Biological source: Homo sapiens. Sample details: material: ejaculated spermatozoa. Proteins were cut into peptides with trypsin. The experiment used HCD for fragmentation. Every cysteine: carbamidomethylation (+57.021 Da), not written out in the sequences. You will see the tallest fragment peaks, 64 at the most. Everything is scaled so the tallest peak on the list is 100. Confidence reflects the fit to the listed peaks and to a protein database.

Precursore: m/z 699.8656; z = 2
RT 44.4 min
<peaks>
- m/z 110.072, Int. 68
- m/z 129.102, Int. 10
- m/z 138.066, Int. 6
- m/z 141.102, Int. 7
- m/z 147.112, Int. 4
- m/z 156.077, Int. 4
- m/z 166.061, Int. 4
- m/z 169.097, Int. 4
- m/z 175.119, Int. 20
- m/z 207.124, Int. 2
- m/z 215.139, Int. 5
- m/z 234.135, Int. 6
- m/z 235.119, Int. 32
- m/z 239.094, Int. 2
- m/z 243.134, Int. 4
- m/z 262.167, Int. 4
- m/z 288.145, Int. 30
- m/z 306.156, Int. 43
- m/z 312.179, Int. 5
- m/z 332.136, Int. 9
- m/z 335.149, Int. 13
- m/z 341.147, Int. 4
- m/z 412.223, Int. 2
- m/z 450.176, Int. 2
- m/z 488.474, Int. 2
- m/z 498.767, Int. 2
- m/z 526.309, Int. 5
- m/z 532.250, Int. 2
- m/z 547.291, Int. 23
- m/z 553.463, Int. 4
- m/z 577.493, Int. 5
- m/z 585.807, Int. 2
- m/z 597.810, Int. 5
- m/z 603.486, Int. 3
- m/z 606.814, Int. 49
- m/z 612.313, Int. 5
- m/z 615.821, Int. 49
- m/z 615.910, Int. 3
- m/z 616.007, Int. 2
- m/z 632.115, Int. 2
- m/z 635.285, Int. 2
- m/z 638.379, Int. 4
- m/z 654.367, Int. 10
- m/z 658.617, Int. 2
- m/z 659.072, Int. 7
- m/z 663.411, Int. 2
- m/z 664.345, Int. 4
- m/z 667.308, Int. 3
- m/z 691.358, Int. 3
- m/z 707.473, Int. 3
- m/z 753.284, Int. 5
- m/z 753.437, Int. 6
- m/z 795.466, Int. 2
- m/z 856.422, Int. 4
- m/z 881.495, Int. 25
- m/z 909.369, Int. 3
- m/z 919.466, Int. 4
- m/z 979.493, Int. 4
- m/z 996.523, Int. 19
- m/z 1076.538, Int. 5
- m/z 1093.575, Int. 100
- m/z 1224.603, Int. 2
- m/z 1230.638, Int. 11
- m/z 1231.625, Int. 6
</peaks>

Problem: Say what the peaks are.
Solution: 110.072 = imm H, 141.102 = a2, 169.097 = b2, 175.119 = y1, 207.124 = int. PH-CO, 215.139 = int. TL, 235.119 = int. PH, 288.145 = b3-H2O, 306.156 = b3, 312.179 = y2, 341.147 = int. PDQ, 498.767 = y8 2+, 526.309 = y4, 547.291 = y9 2+, 606.814 = y10-H2O 2+, 615.821 = y10 2+, 654.367 = y5, 664.345 = y11 2+, 691.358 = precursor-NH3 2+, 753.437 = y6, 881.495 = y7, 979.493 = y8-NH3, 996.523 = y8, 1093.575 = y9, 1224.603 = b11, 1230.638 = y10

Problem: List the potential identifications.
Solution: APHPDQVQTLHR - 99%

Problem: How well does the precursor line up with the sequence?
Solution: Calc. m/z 699.8655, error +0.2 ppm.

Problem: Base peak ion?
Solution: At m/z 1093.575 the ion is y9, which denotes the last 9 residues (PDQVQTLHR), charge 1+.

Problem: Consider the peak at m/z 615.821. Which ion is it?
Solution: It is y10 2+ at m/z 615.821: the last 10 residues (HPDQVQTLHR), charge 2+.

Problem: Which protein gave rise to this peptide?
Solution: Leucine-rich repeat-containing protein 37B (LRRC37B, Q96QE4), residues 472 to 483.